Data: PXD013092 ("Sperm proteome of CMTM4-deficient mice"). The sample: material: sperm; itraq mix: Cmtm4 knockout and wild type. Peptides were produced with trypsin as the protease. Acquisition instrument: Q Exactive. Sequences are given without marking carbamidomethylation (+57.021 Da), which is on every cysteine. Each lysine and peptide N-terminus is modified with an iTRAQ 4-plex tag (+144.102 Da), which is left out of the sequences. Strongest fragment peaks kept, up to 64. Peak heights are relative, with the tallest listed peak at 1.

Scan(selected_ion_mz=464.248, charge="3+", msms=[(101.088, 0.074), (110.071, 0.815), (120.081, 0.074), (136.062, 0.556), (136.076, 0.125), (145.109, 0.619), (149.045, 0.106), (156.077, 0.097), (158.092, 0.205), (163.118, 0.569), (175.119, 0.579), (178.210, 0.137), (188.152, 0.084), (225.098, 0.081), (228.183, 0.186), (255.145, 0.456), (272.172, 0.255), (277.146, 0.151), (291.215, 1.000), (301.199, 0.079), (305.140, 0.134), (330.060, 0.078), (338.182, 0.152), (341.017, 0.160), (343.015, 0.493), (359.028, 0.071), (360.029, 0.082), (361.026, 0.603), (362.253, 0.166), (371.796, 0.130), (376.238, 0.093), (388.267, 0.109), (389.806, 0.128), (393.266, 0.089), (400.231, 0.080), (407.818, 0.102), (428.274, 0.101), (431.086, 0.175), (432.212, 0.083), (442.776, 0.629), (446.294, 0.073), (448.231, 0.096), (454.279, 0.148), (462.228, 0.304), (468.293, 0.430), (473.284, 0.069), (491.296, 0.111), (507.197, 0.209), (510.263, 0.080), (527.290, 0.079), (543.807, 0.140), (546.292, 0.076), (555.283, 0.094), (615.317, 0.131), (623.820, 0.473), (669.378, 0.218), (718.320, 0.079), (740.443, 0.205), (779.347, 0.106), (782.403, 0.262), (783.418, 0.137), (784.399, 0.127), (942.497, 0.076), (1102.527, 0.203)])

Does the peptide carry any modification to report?
Modifications to report: none.

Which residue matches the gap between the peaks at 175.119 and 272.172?
The peaks are 97.053 apart, matching proline (P) with residue mass 97.053.

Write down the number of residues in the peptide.
10 residues in total.

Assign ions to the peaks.
175.119 y1
272.172 y2
468.293 y4
442.776 y7 2+
543.807 y9 2+
305.140 b1
507.197 b3
462.228 b6 2+
158.092 y1-NH3
255.145 y2-NH3
277.146 a1
145.109 tag ion

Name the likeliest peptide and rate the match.
CSDGSKPVPR (high)

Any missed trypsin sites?
No missed sites.

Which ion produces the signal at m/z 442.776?
The peak at m/z 442.776 belongs to y7 2+, i.e. the last 7 residues (GSKPVPR), charge 2+.

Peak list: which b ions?
b1, b3 and b6.